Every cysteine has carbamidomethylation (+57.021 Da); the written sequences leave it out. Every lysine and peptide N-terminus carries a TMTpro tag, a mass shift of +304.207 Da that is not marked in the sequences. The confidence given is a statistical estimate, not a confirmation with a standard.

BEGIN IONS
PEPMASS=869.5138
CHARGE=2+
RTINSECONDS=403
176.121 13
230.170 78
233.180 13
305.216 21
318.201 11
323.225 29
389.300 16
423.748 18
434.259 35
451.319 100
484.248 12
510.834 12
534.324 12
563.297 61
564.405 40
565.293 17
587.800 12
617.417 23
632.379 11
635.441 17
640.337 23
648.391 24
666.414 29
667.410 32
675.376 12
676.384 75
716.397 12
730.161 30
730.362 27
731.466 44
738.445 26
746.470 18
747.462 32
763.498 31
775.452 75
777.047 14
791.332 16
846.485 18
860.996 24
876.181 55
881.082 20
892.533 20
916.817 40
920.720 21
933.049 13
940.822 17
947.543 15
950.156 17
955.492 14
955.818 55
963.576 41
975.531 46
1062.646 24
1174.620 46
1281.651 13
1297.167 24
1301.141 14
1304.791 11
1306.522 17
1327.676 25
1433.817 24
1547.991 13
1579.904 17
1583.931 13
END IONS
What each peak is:
ion	m/z
cleaved tag	305.22
b1	434.26
y1	451.32
b2	563.30
y2	564.41
y3	635.44
a3	648.39
b3	676.38
y4-NH3	746.47
y4	763.50
b4	775.45
b5	846.49
prec-NH3^2	861.00
y5	892.53
y6	963.58
b6	975.53
y7	1062.65
b8	1174.62
y9	1304.79
Leading candidate: EELVAEQAIK
Match confidence: 80%
Alternative assignments: EELVAEQALK - 20%
The I/L forms fit the peaks equally well.

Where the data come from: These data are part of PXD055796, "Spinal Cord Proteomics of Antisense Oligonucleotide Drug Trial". Sample origin: Homo sapiens. The sample: run type: fraction series; material: spinal cord tissue; extract: high-pH reversed-phase peptide fraction; fraction: 60. The protease here was trypsin. Note that the data were acquired on Orbitrap Astral with HCD fragmentation.